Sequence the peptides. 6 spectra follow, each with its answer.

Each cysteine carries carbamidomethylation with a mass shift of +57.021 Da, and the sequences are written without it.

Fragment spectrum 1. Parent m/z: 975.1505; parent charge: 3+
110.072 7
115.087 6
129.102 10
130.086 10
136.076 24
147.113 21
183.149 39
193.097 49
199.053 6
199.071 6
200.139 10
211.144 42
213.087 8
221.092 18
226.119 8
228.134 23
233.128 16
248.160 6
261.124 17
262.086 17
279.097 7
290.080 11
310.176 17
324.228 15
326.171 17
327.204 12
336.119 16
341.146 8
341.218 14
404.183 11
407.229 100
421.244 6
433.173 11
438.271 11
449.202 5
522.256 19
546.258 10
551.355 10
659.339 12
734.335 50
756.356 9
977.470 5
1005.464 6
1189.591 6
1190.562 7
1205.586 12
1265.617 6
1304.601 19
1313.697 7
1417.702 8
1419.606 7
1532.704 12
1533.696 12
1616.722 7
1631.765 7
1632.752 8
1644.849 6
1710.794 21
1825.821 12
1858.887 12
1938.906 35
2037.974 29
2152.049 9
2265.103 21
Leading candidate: GYDPLLNLVLDNTTEFLRDPDDPYK
Confidence in the match: 99%
Labelled peaks:
y1-18 129.102
y1-17 130.086
imm. Y 136.076
y1 147.113
int PL-28 183.149
a2 193.097
int LN-28 200.139
int PL 211.144
int DP 213.087
b2 221.092
int LN 228.134
int PY-28 233.128
int PY 261.124
int YD 279.097
y2 310.176
int PLL 324.228
int DPL 326.171
int NLV 327.204
b3 336.119
int LLN 341.218
y3 407.229
b4 433.173
int PLLN 438.271
y4 522.256
b5 546.258
int PLLNL 551.355
b6 659.339
y6 734.335
b7-17 756.356
y8 1005.464
y20^2 1189.591
y10 1265.617
y14 1710.794
y15 1825.821
y16 1938.906
y17 2037.974
y19 2265.103

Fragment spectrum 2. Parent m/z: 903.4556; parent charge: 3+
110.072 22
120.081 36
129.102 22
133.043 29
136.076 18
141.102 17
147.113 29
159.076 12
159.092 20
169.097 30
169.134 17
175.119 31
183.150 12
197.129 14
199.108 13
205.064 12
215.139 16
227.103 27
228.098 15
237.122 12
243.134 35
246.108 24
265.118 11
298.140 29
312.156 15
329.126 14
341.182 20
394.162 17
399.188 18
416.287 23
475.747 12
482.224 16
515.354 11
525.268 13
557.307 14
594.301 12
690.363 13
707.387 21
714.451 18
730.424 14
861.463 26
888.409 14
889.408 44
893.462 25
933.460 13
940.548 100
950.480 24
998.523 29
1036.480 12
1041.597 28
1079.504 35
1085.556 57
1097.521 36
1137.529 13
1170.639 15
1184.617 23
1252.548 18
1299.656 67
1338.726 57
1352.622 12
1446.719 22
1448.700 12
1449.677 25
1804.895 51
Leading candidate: QLHNTLWGM(ox)ICPAETPEGAAVGLVK
Confidence in the match: 99%
Labelled peaks:
imm. H 110.072
y1-18 129.102
imm. C(cam) 133.043
y1 147.113
imm. W 159.092
int PAE 298.140
int CPA 329.126
int PAET 399.188
y4 416.287
b8^2 475.747
y5 515.354
int PEGAAV 525.268
b5 594.301
b6-17 690.363
b6 707.387
y8 714.451
b7 893.462
b8-17 933.460
y10 940.548
b8 950.480
y11 1041.597
b9-18 1079.504
b9 1097.521
y12 1170.639
y14 1338.726
b11-18 1352.622
b12-18 1449.677

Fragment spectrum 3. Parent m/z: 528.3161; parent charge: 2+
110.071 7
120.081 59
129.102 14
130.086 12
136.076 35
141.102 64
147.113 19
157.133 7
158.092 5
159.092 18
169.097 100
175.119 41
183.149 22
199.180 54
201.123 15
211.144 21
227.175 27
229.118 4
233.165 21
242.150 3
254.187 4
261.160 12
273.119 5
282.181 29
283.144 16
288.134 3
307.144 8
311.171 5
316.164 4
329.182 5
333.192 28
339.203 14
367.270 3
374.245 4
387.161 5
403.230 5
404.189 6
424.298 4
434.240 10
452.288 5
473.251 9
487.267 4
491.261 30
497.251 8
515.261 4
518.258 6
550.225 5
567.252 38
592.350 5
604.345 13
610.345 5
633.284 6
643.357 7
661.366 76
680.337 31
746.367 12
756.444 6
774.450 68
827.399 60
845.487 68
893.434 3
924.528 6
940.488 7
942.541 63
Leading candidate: IPAIGIGTWK
Confidence in the match: 99%
Labelled peaks:
y1-18 129.102
y1-17 130.086
int PA-28 141.102
y1 147.113
imm. W 159.092
int PA 169.097
a2 183.149
b2 211.144
int AIG 242.150
a3 254.187
b3 282.181
int TW 288.134
y2-17 316.164
int GIGT 329.182
y2 333.192
int PAIG 339.203
y3 434.240
b5 452.288
y4-18 473.251
y4 491.261
y5 604.345
y6-18 643.357
y6 661.366
y7-18 756.444
y7 774.450
y8 845.487
y9-18 924.528
y9 942.541

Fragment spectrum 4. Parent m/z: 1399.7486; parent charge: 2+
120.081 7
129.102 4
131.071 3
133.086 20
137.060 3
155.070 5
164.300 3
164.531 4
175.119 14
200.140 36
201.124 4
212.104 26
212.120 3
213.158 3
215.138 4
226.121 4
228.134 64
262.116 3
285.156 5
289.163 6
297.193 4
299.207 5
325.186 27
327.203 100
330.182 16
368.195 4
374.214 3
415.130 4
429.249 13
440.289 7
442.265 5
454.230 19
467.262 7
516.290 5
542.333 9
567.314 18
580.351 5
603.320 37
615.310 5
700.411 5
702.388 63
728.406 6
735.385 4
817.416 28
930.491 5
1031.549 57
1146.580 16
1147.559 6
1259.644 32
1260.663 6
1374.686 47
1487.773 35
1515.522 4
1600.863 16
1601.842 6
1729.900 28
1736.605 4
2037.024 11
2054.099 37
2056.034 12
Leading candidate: NLVLTGFPNIEIIDLDTIDVSNLNR
Confidence in the match: 99%
Labelled peaks:
imm. F 120.081
y1 175.119
a2 200.140
int PN 212.104
int LV 213.158
int LT 215.138
b2 228.134
y2 289.163
a3 299.207
int PNI 325.186
b3 327.203
b4 440.289
int PNIE 454.230
y4 516.290
int PNIEI 567.314
b6-18 580.351
y5 603.320
y6 702.388
b7-17 728.406
y13-18^2 735.385
y7 817.416
y9 1031.549
y10 1146.580
y12 1374.686
y13 1487.773
y14 1600.863
y15 1729.900

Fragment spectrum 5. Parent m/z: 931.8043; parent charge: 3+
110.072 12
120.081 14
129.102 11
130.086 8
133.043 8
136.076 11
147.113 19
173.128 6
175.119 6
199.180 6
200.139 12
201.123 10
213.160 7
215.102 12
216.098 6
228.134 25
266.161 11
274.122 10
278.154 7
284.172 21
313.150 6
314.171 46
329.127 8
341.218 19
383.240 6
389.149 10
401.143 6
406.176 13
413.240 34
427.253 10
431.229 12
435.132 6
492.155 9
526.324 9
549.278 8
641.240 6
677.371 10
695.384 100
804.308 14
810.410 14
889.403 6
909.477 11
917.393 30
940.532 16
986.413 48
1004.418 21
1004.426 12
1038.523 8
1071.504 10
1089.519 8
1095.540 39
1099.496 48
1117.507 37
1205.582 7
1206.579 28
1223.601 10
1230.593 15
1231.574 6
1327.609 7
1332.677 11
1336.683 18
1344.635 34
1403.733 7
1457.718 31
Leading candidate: TNQHCYISILNIIQGEVDPSQVHK
Confidence in the match: 99%
Labelled peaks:
imm. H 110.072
y1-18 129.102
y1-17 130.086
imm. C(cam) 133.043
imm. Y 136.076
y1 147.113
int IS-28 173.128
int LN-28 200.139
int IS 201.123
int VD 215.102
b2 216.098
int LN 228.134
y2-18 266.161
y2 284.172
int PSQ 313.150
int ILN 341.218
y3 383.240
int PSQVH 549.278
b5 641.240
y6-18 677.371
y6 695.384
b6 804.308
y7 810.410
a7 889.403
y8 909.477
b7 917.393
b8-18 986.413
b8 1004.426
y9 1038.523
a9 1089.519
y10 1095.540
b9-18 1099.496
b9 1117.507
y11-18 1205.582
y11-17 1206.579
y11 1223.601
b10 1230.593
b11-17 1327.609
y12 1336.683
b11 1344.635
b12 1457.718

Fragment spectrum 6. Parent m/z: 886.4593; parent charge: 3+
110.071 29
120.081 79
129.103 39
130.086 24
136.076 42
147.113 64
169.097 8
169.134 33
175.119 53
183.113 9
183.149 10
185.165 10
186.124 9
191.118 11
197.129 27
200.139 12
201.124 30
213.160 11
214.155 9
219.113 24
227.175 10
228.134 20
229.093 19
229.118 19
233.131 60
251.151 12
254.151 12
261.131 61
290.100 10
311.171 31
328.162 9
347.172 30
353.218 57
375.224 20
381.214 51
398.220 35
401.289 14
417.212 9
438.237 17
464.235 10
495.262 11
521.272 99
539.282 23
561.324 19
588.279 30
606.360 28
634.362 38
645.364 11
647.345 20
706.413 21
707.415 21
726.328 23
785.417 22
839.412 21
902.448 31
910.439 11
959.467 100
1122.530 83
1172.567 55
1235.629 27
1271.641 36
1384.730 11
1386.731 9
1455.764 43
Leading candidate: M(ox)LNNVLLSSDVALVCVQHALSTEK
Confidence in the match: 90%
Labelled peaks:
imm. H 110.071
y1-18 129.103
y1-17 130.086
y1 147.113
b2-64 197.129
a2 233.131
int SSD 290.100
b3-64 311.171
int NNV 328.162
a3 347.172
y4 464.235
b5 588.279
y7 785.417
y10 1172.567
y11 1271.641
y12 1384.730
b13 1386.731
y13 1455.764

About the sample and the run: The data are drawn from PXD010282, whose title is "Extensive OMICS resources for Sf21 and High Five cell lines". The study's record names Spodoptera frugiperda and Trichoplusia ni. The enzyme used for digestion was trypsin. These are deconvoluted peaks, so an ion of higher charge, the precursor included, can appear at its 1+ m/z.